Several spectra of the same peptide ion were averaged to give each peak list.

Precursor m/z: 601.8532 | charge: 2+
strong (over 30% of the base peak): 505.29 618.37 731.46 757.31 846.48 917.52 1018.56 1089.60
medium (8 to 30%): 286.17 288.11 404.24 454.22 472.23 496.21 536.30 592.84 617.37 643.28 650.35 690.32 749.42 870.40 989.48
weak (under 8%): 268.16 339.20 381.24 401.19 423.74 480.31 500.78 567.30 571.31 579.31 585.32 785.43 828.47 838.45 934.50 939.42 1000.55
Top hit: LATADILTGLSK (confidence 99%)
Mods: none
Molecular formula: C53H95N13O18
Calculated mass: 1201.6918 Da
Explained intensity: 77%
Bond coverage: 8 of 11
Order taken from the database: G9-K12
Assigned peaks:
* 846.48 = y8
* 1018.56 = y10
* 618.37 = y6
* 917.52 = y9
* 731.46 = y7
* 1089.60 = y11
* 505.29 = y5
* 592.84 = precursor-H2O++
* 536.30 = y11-H2O++
* 404.24 = y4
* 472.23 = b5
* 288.11 = int TAD
* 286.17 = b3
* 454.22 = b5-H2O
* 339.20 = b4-H2O
* 500.78 = y10-H2O++
* 1000.55 = y10-H2O
* 567.30 = b6-H2O
* 585.32 = b6
* 401.19 = int TADI
* 828.47 = y8-H2O
* 838.45 = b9-H2O
* 268.16 = b3-H2O

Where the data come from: Sample organism: Zea mays. Fragmentation | CID.